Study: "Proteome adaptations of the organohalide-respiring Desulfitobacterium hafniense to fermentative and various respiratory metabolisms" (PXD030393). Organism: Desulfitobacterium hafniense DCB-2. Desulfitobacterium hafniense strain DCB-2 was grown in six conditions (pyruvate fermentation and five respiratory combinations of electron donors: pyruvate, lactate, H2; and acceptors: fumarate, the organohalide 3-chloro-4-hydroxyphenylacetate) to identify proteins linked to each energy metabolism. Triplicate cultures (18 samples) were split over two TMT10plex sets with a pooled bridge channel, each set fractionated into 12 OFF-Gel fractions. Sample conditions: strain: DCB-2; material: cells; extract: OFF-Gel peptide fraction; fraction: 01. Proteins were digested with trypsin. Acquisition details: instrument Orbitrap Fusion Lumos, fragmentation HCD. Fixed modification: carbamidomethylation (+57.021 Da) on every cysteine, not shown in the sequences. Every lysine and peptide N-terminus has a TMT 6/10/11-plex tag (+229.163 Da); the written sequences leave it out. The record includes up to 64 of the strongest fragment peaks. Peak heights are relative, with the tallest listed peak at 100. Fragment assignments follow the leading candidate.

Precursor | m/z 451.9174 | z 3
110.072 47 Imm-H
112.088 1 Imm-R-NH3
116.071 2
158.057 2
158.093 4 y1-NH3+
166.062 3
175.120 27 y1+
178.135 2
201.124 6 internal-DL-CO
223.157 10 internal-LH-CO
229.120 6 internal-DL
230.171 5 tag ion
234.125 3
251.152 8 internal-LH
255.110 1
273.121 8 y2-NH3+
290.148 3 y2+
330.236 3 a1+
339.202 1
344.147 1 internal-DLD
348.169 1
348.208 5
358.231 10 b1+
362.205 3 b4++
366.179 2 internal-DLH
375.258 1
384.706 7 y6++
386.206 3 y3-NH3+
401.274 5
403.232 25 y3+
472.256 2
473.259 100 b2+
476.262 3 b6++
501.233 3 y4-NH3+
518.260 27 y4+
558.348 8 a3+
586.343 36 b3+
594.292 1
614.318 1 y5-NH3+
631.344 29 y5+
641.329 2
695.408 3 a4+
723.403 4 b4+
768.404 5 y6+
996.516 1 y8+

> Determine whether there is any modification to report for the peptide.
Nope.

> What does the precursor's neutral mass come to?
(m/z − 1.00728) × 3 = 1352.730 Da.

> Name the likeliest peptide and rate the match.
QDLHIDLDR
Reliability: confident, 99%

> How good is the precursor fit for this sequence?
We calculate m/z 451.9156, so the error is +3.9 ppm.

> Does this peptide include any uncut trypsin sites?
No missed cleavages.

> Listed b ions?
b1, b2, b3, b4 and b6.

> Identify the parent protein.
Stage 0 sporulation protein A homolog (Dhaf_4050, B8FT44), residues 134 to 142.